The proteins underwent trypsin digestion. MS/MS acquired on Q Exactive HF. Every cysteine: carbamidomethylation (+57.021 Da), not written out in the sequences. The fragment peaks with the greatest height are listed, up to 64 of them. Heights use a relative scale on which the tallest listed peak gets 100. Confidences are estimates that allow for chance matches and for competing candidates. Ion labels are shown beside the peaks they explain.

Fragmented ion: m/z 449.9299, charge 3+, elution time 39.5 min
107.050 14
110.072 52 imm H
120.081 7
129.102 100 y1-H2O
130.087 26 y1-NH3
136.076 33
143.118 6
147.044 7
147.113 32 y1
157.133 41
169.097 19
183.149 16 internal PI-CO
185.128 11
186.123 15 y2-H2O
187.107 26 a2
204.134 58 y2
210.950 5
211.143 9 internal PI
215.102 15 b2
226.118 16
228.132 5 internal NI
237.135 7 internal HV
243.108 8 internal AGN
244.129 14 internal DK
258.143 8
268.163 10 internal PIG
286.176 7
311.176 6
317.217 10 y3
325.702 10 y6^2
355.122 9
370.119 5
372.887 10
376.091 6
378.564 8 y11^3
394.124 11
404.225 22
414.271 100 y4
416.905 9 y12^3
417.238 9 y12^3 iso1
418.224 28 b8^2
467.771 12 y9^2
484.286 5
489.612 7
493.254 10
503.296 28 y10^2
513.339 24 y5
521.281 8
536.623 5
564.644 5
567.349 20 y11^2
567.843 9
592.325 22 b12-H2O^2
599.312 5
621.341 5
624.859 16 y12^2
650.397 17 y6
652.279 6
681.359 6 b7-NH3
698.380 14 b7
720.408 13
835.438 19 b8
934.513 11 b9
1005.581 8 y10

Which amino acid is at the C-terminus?
K (lysine).

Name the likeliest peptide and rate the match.
VDKAGNIHVPIGK
Estimated confidence: near certain, 99%